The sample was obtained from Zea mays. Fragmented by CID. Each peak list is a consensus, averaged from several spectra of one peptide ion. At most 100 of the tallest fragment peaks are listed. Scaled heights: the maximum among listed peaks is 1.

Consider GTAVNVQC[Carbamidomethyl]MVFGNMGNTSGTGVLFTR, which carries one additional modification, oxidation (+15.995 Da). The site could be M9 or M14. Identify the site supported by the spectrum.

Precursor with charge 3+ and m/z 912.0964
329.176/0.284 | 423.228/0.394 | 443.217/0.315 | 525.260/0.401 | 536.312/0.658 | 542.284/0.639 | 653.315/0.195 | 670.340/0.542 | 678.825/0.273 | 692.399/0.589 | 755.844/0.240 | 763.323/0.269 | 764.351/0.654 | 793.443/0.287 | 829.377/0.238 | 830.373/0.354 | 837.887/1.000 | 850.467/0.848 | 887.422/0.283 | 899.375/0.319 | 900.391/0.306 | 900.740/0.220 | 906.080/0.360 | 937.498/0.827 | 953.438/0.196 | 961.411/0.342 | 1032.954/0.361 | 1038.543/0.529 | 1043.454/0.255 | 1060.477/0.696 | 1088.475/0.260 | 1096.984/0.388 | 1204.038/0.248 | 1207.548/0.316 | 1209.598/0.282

There is a fit between y15(2+) at 764.351, y16(2+) at 837.887 and b10 at 1060.477 and M14, and none between y15(2+) at 764.351, y16(2+) at 837.887 and b10 at 1060.477 and M9. The site turns out to be M14: GTAVNVQC[Carbamidomethyl]MVFGNM[Oxidation]GNTSGTGVLFTR.

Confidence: secure, 99%
Fragment annotation: y3 = 423.23, y4 = 536.31, y6 = 692.40, y7 = 793.44, y8 = 850.47, y9 = 937.50, y10 = 1038.54, y12 = 1209.60, y13(2+) = 678.83, y15(2+) = 764.35, y16(2+) = 837.89, y17(2+) = 887.42, y19(2+) = 1032.95, y20(2+) = 1096.98, b4 = 329.18, b5 = 443.22, b6 = 542.28, b7 = 670.34, b8 = 830.37, b9 = 961.41, b10 = 1060.48, b11 = 1207.55, y15-17(2+) = 755.84, y16-17(2+) = 829.38, y20-17(2+) = 1088.48, b6-17 = 525.26, b7-17 = 653.32, b10-17 = 1043.45, prec-18(3+) = 906.08